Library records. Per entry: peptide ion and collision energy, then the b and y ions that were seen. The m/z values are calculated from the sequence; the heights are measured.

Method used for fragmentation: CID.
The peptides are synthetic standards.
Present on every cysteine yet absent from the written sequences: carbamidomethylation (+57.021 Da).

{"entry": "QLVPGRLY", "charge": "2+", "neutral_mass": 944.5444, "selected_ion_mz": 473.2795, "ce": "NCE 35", "peaks": [[303.174, 100.00, "y5²⁺"], [605.341, 95.02, "y5"], [341.218, 30.00, "b3"], [764.478, 16.00, "b7"], [704.409, 15.00, "y6"], [242.150, 13.00, "b2"], [182.081, 12.00, "y1"], [382.742, 9.00, "b7²⁺"], [451.266, 7.00, "y3"], [352.708, 5.00, "y6²⁺"], [508.288, 5.00, "y4"], [295.165, 2.00, "y2"], [438.271, 2.00, "b4"], [651.394, 1.00, "b6"]]}

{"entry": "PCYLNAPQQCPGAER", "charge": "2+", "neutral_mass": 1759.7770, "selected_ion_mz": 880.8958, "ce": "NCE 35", "peaks": [[1042.474, 100.00, "y9"], [817.362, 87.01, "y7"], [816.371, 50.00, "b7"], [719.318, 34.01, "b6"], [529.273, 30.00, "y5"], [1113.511, 25.00, "y10"], [1227.553, 23.00, "y11"], [752.354, 22.00, "y13²⁺"], [689.304, 18.99, "y6"], [648.281, 18.01, "b5"], [670.822, 18.01, "y12²⁺"], [534.238, 16.00, "b4"], [832.369, 13.00, "y14²⁺"], [1232.519, 13.00, "b10"], [421.154, 11.00, "b3"], [557.259, 11.00, "y10²⁺"], [614.280, 8.00, "y11²⁺"], [1340.638, 7.00, "y12"], [521.740, 6.00, "y9²⁺"], [1072.488, 6.00, "b9"], [258.091, 4.00, "b2"], [473.214, 4.00, "y8²⁺"], [944.429, 4.00, "b8"], [945.421, 4.00, "y8"], [375.199, 3.00, "y3"], [1503.701, 3.00, "y13"], [432.220, 2.00, "y4"], [1329.571, 2.00, "b11"], [1586.673, 2.00, "b14"], [304.162, 1.00, "y2"], [1386.593, 1.00, "b12"]]}

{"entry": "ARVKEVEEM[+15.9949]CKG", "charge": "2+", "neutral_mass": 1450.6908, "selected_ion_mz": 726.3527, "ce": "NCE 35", "peaks": [[688.837, 100.00, "b11²⁺"], [812.462, 30.00, "b7"], [941.505, 26.00, "b8"], [584.352, 18.01, "b5"], [683.420, 18.01, "b6"], [640.243, 15.00, "y5"], [455.309, 14.00, "b4"], [1088.541, 12.00, "b9"], [364.165, 11.00, "y3"], [511.200, 11.00, "y4"], [868.354, 9.00, "y7"], [769.286, 6.00, "y6"], [997.396, 6.00, "y8"], [624.789, 5.00, "b10²⁺"], [1224.560, 3.00, "y10"], [1248.571, 3.00, "b10"], [228.146, 2.00, "b2"], [690.834, 2.00, "y11²⁺"], [1125.491, 2.00, "y9"]]}

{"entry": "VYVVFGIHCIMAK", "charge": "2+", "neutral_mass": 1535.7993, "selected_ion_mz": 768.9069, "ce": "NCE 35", "peaks": [[929.470, 100.00, "y8"], [1076.538, 91.02, "y9"], [759.364, 68.99, "y6"], [637.841, 56.98, "y11²⁺"], [1175.606, 37.99, "y10"], [588.307, 33.01, "y10²⁺"], [263.139, 26.00, "b2"], [362.207, 25.00, "b3"], [622.305, 25.00, "y5"], [538.773, 20.00, "y9²⁺"], [915.509, 18.99, "b8"], [1319.664, 18.01, "b11"], [719.373, 17.00, "y12²⁺"], [872.448, 16.00, "y7"], [1188.623, 16.00, "b10"], [1390.701, 15.00, "b12"], [1274.675, 13.00, "y11"], [665.366, 10.00, "b6"], [349.190, 9.00, "y3"], [608.344, 9.00, "b5"], [461.276, 8.00, "b4"], [1075.539, 7.00, "b9"], [462.274, 5.00, "y4"], [465.238, 4.00, "y8²⁺"], [778.450, 4.00, "b7"], [594.815, 3.00, "b10²⁺"], [380.186, 2.00, "y6²⁺"], [538.273, 2.00, "b9²⁺"], [695.854, 2.00, "b12²⁺"]]}

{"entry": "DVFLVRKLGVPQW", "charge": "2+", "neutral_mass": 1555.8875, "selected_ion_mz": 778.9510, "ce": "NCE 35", "peaks": [[1127.693, 100.00, "b10"], [430.208, 46.00, "y3"], [721.438, 17.00, "y12²⁺"], [971.604, 17.00, "b8"], [676.906, 11.00, "b12²⁺"], [858.520, 6.00, "b7"], [983.578, 6.00, "y8"], [1028.625, 6.00, "b9"], [671.903, 5.00, "y11²⁺"], [730.425, 5.00, "b6"], [1082.647, 5.00, "y9"], [598.369, 4.00, "y10²⁺"], [827.477, 4.00, "y7"], [362.171, 3.00, "b3"], [475.255, 3.00, "b4"], [333.156, 2.00, "y2"], [414.242, 2.00, "y7²⁺"], [529.277, 2.00, "y4"], [574.324, 2.00, "b5"], [699.382, 2.00, "y6"], [586.298, 1.00, "y5"], [612.877, 1.00, "b11²⁺"], [1195.731, 1.00, "y10"]]}

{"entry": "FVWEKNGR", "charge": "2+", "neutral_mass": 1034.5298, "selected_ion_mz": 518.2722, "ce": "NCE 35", "peaks": [[395.204, 100.00, "y6²⁺"], [789.400, 49.00, "y6"], [474.278, 21.00, "y4"], [603.321, 18.99, "y5"], [444.738, 17.00, "y7²⁺"], [346.183, 10.00, "y3"], [247.144, 7.00, "b2"], [433.223, 7.00, "b3"], [562.266, 6.00, "b4"], [175.119, 3.00, "y1"], [861.425, 3.00, "b7"], [888.469, 3.00, "y7"], [232.140, 1.00, "y2"], [402.706, 1.00, "b6²⁺"], [690.361, 1.00, "b5"]]}

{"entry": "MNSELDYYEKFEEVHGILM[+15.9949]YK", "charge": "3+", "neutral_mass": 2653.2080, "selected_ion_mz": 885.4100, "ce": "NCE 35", "peaks": [[1205.070, 100.00, "y19²⁺"], [1040.490, 74.37, "y16²⁺"], [1097.032, 71.78, "y17²⁺"], [982.977, 64.11, "y15²⁺"], [740.401, 33.33, "y6"], [1161.554, 32.06, "y18²⁺"], [877.460, 28.20, "y7"], [853.340, 26.93, "b7"], [957.914, 26.93, "b15²⁺"], [1173.027, 26.93, "b19²⁺"], [1262.091, 26.93, "y20²⁺"], [901.445, 21.79, "y14²⁺"], [755.392, 20.51, "y12²⁺"], [819.913, 15.38, "y13²⁺"], [439.234, 10.25, "y7²⁺"], [570.296, 10.25, "y4"], [976.528, 8.97, "y8"], [1042.967, 8.97, "b17²⁺"], [691.345, 7.69, "y11²⁺"], [839.851, 7.69, "b13²⁺"], [986.425, 7.69, "b16²⁺"], [1105.571, 7.69, "y9"], [457.212, 6.41, "y3"], [553.289, 6.41, "y9²⁺"], [683.380, 6.41, "y5"], [690.276, 6.41, "b6"], [775.329, 6.41, "b12²⁺"], [1099.509, 6.41, "b18²⁺"], [1234.614, 5.13, "y10"], [1254.558, 5.13, "b20²⁺"], [1678.694, 5.13, "b13"], [1777.763, 5.13, "b14"], [462.165, 3.85, "b4"], [488.768, 3.85, "y8²⁺"], [710.808, 3.85, "b11²⁺"], [1145.446, 3.85, "b9"], [1381.682, 3.85, "y11"], [310.176, 2.56, "y2"], [333.123, 2.56, "b3"], [575.249, 2.56, "b5"], [617.810, 2.56, "y10²⁺"], [1016.403, 2.56, "b8"], [1273.541, 2.56, "b10"], [1420.609, 2.56, "b11"], [1549.651, 2.56, "b12"], [637.274, 1.28, "b10²⁺"], [1509.777, 1.28, "y12"]]}

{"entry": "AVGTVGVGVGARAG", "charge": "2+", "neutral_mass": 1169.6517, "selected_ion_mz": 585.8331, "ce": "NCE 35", "peaks": [[743.416, 100.00, "y9"], [512.799, 89.01, "b12²⁺"], [431.236, 60.01, "y5"], [548.317, 52.98, "b13²⁺"], [842.484, 27.00, "y10"], [740.430, 22.00, "b9"], [500.780, 21.00, "y12²⁺"], [550.315, 21.00, "y13²⁺"], [428.250, 18.99, "b5"], [530.305, 18.99, "y6"], [1000.553, 18.99, "y12"], [374.215, 16.00, "y4"], [686.394, 16.00, "y8"], [329.182, 15.00, "b4"], [303.178, 12.00, "y3"], [485.272, 12.00, "b6"], [797.452, 11.00, "b10"], [868.489, 9.00, "b11"], [472.270, 7.00, "y11²⁺"], [641.362, 7.00, "b8"], [943.532, 4.00, "y11"], [421.746, 3.00, "y10²⁺"], [228.134, 2.00, "b3"], [1024.590, 2.00, "b12"], [171.113, 1.00, "b2"]]}

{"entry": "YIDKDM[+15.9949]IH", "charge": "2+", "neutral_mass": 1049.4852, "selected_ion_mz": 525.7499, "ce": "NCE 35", "peaks": [[774.345, 100.00, "y6"], [895.423, 41.50, "b7"], [387.676, 26.42, "y6²⁺"], [444.218, 20.75, "y7²⁺"], [277.155, 18.87, "b2"], [659.318, 16.98, "y5"], [156.077, 15.10, "y1"], [392.182, 15.10, "b3"], [635.304, 11.32, "b5"], [416.196, 9.44, "y3"], [782.339, 5.66, "b6"], [269.161, 3.78, "y2"], [330.163, 3.78, "y5²⁺"], [448.215, 3.78, "b7²⁺"], [531.223, 3.78, "y4"], [887.429, 3.78, "y7"]]}

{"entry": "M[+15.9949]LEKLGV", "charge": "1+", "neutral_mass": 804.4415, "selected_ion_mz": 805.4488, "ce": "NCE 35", "peaks": [[631.348, 100.00, "b5"], [390.169, 38.99, "b3"], [518.264, 32.01, "b4"], [688.370, 27.00, "b6"], [416.287, 17.00, "y4"], [261.127, 11.00, "b2"], [545.329, 9.00, "y5"]]}

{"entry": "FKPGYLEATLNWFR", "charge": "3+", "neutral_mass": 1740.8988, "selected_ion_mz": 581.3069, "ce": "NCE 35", "peaks": [[622.310, 100.00, "y4"], [733.875, 69.63, "y12²⁺"], [276.171, 43.04, "b2"], [735.394, 43.04, "y5"], [836.441, 39.23, "y6"], [508.267, 35.45, "y3"], [560.805, 29.13, "b10²⁺"], [453.740, 27.86, "b8²⁺"], [575.306, 22.79, "y9²⁺"], [322.187, 21.52, "y2"], [617.827, 17.72, "b11²⁺"], [907.478, 16.46, "y7"], [418.724, 13.93, "y6²⁺"], [835.435, 13.93, "b7"], [504.263, 10.13, "b9²⁺"], [706.392, 10.13, "b6"], [784.401, 8.86, "b13²⁺"], [906.472, 8.86, "b8"], [368.200, 6.33, "y5²⁺"], [1007.520, 6.33, "b9"], [311.658, 5.06, "y4²⁺"], [710.867, 5.06, "b12²⁺"], [797.922, 3.80, "y13²⁺"], [1120.604, 3.80, "b10"], [175.119, 2.53, "y1"], [353.700, 2.53, "b6²⁺"], [430.245, 2.53, "b4"], [518.764, 2.53, "y8²⁺"], [593.308, 2.53, "b5"], [187.115, 1.27, "b3²⁺"], [215.626, 1.27, "b4²⁺"], [254.637, 1.27, "y3²⁺"], [656.838, 1.27, "y10²⁺"], [1036.521, 1.27, "y8"]]}

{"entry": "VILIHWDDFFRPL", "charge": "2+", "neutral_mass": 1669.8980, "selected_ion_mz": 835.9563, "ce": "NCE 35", "peaks": [[616.796, 100.00, "y9²⁺"], [1095.526, 96.88, "y8"], [1232.585, 78.12, "y9"], [721.883, 60.94, "b11²⁺"], [729.880, 51.56, "y11²⁺"], [679.393, 50.00, "y5"], [673.338, 40.62, "y10²⁺"], [909.446, 40.62, "y7"], [794.420, 34.38, "y6"], [762.466, 31.25, "b6"], [576.387, 28.12, "b5"], [992.520, 28.12, "b8"], [326.244, 23.44, "b3"], [548.267, 14.06, "y8²⁺"], [786.422, 14.06, "y12²⁺"], [1442.758, 12.50, "b11"], [877.493, 10.94, "b7"], [439.328, 9.38, "b4"], [1286.657, 9.38, "b10"], [1345.669, 9.38, "y10"], [385.256, 7.81, "y3"], [532.324, 6.25, "y4"], [1139.588, 6.25, "b9"], [1458.753, 4.69, "y11"], [643.832, 3.12, "b10²⁺"], [770.409, 3.12, "b12²⁺"], [570.298, 1.56, "b9²⁺"]]}

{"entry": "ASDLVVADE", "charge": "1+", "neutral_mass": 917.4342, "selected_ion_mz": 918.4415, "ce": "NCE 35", "peaks": [[585.324, 100.00, "b6"], [656.361, 97.02, "b7"], [771.388, 95.02, "b8"], [486.256, 62.01, "b5"], [433.193, 13.00, "y4"], [387.187, 10.00, "b4"], [532.261, 8.00, "y5"], [645.345, 3.00, "y6"], [274.103, 2.00, "b3"], [760.372, 2.00, "y7"]]}

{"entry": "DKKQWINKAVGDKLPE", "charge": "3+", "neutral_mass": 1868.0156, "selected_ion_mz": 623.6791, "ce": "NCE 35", "peaks": [[812.962, 100.00, "b14²⁺"], [813.454, 38.99, "y14²⁺"], [245.113, 28.00, "y2"], [861.489, 27.00, "b15²⁺"], [606.348, 22.00, "b10²⁺"], [556.814, 21.00, "b9²⁺"], [756.420, 18.99, "b13²⁺"], [521.296, 18.01, "b8²⁺"], [757.409, 17.00, "y7"], [658.341, 15.00, "y6"], [828.446, 12.00, "y8"], [749.407, 10.00, "y13²⁺"], [592.338, 8.00, "y11²⁺"], [692.373, 7.00, "b12²⁺"], [799.446, 7.00, "b6"], [414.727, 6.00, "y8²⁺"], [685.377, 6.00, "y12²⁺"], [500.283, 5.00, "b4"], [358.197, 4.00, "y3"], [244.129, 3.00, "b2"], [400.227, 3.00, "b6²⁺"], [478.774, 3.00, "y9²⁺"], [601.319, 3.00, "y5"], [634.859, 3.00, "b11²⁺"], [686.362, 3.00, "b5"], [372.224, 2.00, "b3"], [486.292, 2.00, "y4"], [535.796, 2.00, "y10²⁺"], [913.489, 2.00, "b7"], [243.650, 1.00, "y4²⁺"]]}